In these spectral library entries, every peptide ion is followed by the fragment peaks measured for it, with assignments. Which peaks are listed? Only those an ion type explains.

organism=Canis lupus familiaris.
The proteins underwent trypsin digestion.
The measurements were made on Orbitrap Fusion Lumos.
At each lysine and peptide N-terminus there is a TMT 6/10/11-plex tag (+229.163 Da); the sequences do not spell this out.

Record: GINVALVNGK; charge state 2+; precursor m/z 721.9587
214.12 -> 5 NV internal
230.17 -> 100 intact tag
259.20 -> 8 a1+
285.16 -> 7 NVA internal
287.19 -> 39 b1+
372.28 -> 34 a2+
376.28 -> 31 y1+
398.24 -> 6 INVA internal
400.28 -> 23 b2+
433.30 -> 26 y2+
486.33 -> 10 a3+
514.32 -> 72 b3+
530.31 -> 4 y3-NH3+
547.34 -> 65 y3+
585.39 -> 45 a4+
613.39 -> 58 b4+
646.41 -> 45 y4+
656.43 -> 9 a5+
684.43 -> 87 b5+
712.96 -> 9 precursor-H2O++
713.45 -> 29 precursor-NH3++
759.50 -> 34 y5+
769.52 -> 9 a6+
797.51 -> 65 b6+
813.51 -> 4 y6-NH3+
830.53 -> 45 y6+
896.58 -> 44 b7+
929.60 -> 16 y7+
1010.62 -> 18 b8+
1043.65 -> 24 y8+
1067.65 -> 6 b9+
Probability: 99%

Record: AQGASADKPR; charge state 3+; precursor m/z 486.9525
101.07 -> 5 Q immonium
158.09 -> 6 y1-NH3+
175.12 -> 29 y1+
230.17 -> 100 intact tag
255.14 -> 19 y2-NH3+
272.17 -> 19 y2+
273.21 -> 11 a1+
301.21 -> 17 b1+
364.22 -> 4 y4-NH3++
372.73 -> 7 y4++
429.27 -> 15 b2+
455.32 -> 22 KP internal
458.29 -> 5 a3+
529.33 -> 6 a4+
544.33 -> 6 ADK internal
557.32 -> 22 b4+
570.82 -> 6 y9-H2O++
612.40 -> 9 y3-NH3+
626.34 -> 5 b5-H2O+
629.43 -> 90 y3+
644.36 -> 19 b5+
715.39 -> 11 b6+
815.50 -> 4 y5+
830.42 -> 56 b7+
902.53 -> 5 y6+
1030.58 -> 20 y8+
1158.64 -> 17 y9+
1187.68 -> 38 b8+
Probability: 99%

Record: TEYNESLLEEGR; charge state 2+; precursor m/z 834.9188
136.08 -> 8 Y immonium
158.09 -> 14 y1-NH3+
175.12 -> 20 y1+
215.11 -> 19 y2-NH3+
230.17 -> 100 intact tag
232.14 -> 56 y2+
244.09 -> 9 NE internal
303.22 -> 12 a1+
331.22 -> 23 b1+
344.16 -> 10 y3-NH3+
361.18 -> 53 y3+
442.25 -> 23 b2-H2O+
460.26 -> 63 b2+
623.32 -> 30 b3+
709.38 -> 13 a4+
737.37 -> 31 b4+
803.43 -> 41 y7+
838.42 -> 12 a5+
866.41 -> 55 b5+
932.47 -> 13 y8+
935.44 -> 19 b6-H2O+
953.44 -> 87 b6+
1038.53 -> 22 a7+
1046.52 -> 26 y9+
1048.52 -> 14 b7-H2O+
1066.53 -> 62 b7+
1179.60 -> 18 b8+
1209.57 -> 39 y10+
1308.65 -> 24 b9+
1338.61 -> 31 y11+
Probability: 99%

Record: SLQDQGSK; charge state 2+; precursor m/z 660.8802
230.17 -> 100 intact tag
289.21 -> 19 a1+
317.20 -> 36 b1+
376.28 -> 30 y1+
402.29 -> 9 a2+
430.29 -> 30 b2+
463.31 -> 14 y2+
520.33 -> 36 y3+
558.35 -> 43 b3+
631.36 -> 25 y4-NH3+
648.39 -> 67 y4+
673.37 -> 83 b4+
763.41 -> 29 y5+
801.43 -> 15 b5+
891.47 -> 19 y6+
917.50 -> 7 a7+
945.49 -> 12 b7+
1004.56 -> 24 y7+
Probability: 99%

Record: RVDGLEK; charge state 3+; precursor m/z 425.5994
102.05 -> 4 E immonium
193.64 -> 13 b1++
230.17 -> 53 intact tag
376.28 -> 53 y1+
385.74 -> 4 b5++
386.27 -> 6 b1+
450.26 -> 11 b6++
468.31 -> 10 b2-NH3+
485.34 -> 4 b2+
487.31 -> 18 y2-H2O+
505.32 -> 57 y2+
583.34 -> 27 b3-NH3+
600.37 -> 100 b3+
618.40 -> 6 y3+
640.36 -> 52 b4-NH3+
657.39 -> 19 b4+
675.42 -> 31 y4+
742.48 -> 22 a5+
753.45 -> 10 b5-NH3+
770.47 -> 5 b5+
790.45 -> 3 y5+
871.52 -> 15 a6+
882.49 -> 4 b6-NH3+
889.52 -> 3 y6+
899.51 -> 6 b6+
Probability: 99%

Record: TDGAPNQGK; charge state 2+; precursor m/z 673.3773
230.17 -> 78 intact tag
303.22 -> 8 a1+
331.22 -> 19 b1+
340.16 -> 8 PNQ internal
376.28 -> 18 y1+
433.30 -> 17 y2+
446.24 -> 72 b2+
503.27 -> 26 b3+
544.33 -> 8 y3-NH3+
546.31 -> 43 a4+
561.36 -> 13 y3+
574.30 -> 77 b4+
675.40 -> 13 y4+
772.45 -> 100 y5+
843.48 -> 11 y6+
885.46 -> 8 a7+
900.51 -> 59 y7+
913.46 -> 10 b7+
1015.54 -> 19 y8+
Probability: 99%